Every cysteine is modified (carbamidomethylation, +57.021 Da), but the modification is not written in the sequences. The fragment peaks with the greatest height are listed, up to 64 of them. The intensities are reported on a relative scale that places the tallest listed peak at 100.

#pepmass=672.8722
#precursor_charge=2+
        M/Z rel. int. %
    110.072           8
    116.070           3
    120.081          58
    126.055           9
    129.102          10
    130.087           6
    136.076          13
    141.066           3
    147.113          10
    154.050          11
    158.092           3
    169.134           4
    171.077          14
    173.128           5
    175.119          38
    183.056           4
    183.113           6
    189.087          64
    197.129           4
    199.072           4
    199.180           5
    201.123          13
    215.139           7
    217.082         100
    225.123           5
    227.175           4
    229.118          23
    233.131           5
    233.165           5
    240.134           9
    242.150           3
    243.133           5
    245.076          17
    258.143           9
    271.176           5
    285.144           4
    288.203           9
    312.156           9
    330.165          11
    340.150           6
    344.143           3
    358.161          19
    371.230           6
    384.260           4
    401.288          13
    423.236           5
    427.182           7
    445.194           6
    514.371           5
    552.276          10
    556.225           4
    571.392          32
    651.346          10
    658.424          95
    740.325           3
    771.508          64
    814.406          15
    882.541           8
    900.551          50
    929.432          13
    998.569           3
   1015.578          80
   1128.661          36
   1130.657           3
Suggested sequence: SELDELSGLLIR
Probability: 99%
Monoisotopic mass: 1343.7296 Da; Error: +0.1 ppm; Bond coverage: 10 of 11; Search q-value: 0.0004; Source protein: Golgin subfamily A member 2-like (LOC118273377, A0A2H1W370); Order not shown by the fragments: S1-E2
Peak identities: b2 217.082 | y6 658.424 | y9 1015.578 | y7 771.508 | a2 189.087 | y8 900.551 | y1 175.119 | y10 1128.661 | y5 571.392 | int LD 229.118 | int ELD 358.161 | int DE 245.076 | int LS 201.123 | y3 401.288 | b3 330.165 | int LSG-H2O 240.134 | y2 288.203 | int LSG 258.143 | b3-H2O 312.156 | y8-H2O 882.541 | b4-H2O 427.182 | int EL-CO 215.139 | b4 445.194 | int LSGL 371.230 | int ELD-H2O 340.150 | int LS-H2O 183.113 | int EL-H2O 225.123 | int LS-CO 173.128 | y4 514.371 | y2-NH3 271.176 | int LL-CO 199.180 | int EL 243.133 | b5-H2O 556.225 | y3-NH3 384.260 | b2-H2O 199.072 | int LL 227.175 | y1-NH3 158.092

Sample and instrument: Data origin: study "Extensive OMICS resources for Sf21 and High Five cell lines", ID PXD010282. Species in the dataset: Spodoptera frugiperda and Trichoplusia ni. The sample: strain: Sf21; material: cells; extract: tryptic peptides, high pH reversed-phase prefractionated; method: MaxQuant Andromeda peak list, HCD FTMS. Peptides were produced with trypsin as the protease. Where isotope peaks gave a fragment's charge, it was converted to its singly charged m/z.